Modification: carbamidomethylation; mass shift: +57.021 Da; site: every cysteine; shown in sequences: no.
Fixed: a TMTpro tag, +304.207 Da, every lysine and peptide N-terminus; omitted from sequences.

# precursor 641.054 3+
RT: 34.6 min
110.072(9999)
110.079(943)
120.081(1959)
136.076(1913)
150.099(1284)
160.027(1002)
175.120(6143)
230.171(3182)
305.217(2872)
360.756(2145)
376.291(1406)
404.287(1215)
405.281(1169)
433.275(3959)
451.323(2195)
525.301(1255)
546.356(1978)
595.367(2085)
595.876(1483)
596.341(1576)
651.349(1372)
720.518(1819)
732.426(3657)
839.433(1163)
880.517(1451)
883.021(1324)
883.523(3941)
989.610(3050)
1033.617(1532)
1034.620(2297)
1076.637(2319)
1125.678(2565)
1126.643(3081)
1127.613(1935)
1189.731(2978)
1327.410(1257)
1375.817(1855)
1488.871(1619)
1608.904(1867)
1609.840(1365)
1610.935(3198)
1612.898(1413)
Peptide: QIADLSPGDKLR, very high, 99%
Modified residues: only the fixed ones
Formula: C72[13C]14H147N19[15N]4O25
Calculated mass: 1920.1290 Da
Cleavages seen: 7 of 11
Source protein: NCK-interacting protein with SH3 domain (Nckipsd, Q9ESJ4)
Measured neutral mass: 1920.140 Da
Order not shown by the fragments: A3-D4, P7-D9, K10-L11
Peak identities: 175.12 (y1) | 305.22 (intact tag) | 360.76 (y3²⁺) | 405.28 (a1) | 433.28 (b1) | 546.36 (b2) | 595.37 (y8²⁺) | 720.52 (y3) | 732.43 (b4) | 989.61 (y6) | 1076.64 (y7) | 1189.73 (y8) | 1488.87 (y11)

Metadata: Taxon: Mus musculus. Conditions of this sample: material: medial prefrontal cortex. Digestion was done with trypsin. Instrument of acquisition: Orbitrap Fusion Lumos.